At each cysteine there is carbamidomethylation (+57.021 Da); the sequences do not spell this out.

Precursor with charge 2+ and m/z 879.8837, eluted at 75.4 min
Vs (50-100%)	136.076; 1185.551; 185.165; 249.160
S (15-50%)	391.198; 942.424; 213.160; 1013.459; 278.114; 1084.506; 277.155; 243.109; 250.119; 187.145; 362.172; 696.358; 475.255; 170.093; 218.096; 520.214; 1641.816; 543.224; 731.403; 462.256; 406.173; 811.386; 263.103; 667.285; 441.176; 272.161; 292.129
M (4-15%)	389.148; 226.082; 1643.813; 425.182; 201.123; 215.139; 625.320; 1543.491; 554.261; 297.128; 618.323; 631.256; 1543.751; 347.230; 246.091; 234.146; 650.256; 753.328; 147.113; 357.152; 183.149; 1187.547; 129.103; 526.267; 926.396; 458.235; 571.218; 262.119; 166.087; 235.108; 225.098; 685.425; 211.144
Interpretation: LYNYFNQNYQNMF
Conf.: 70%
Precursor neutral mass: 1757.753 Da
Assigned peaks:
ion	m/z
y1	166.087
y2	297.128
b2	277.155
b3	391.198
b4	554.261
a2	249.160
a4	526.267
internal NQN	357.152
internal QNY	406.173
internal NYF	425.182
internal YNY	441.176
internal NQNY	520.214
immonium Y	136.076

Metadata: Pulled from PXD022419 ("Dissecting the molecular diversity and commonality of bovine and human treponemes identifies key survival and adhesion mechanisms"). Conditions of this sample: organism: Treponema phagedenis; material: cell pellet. Digestion of the proteins employed trypsin. MS/MS acquired on Q Exactive.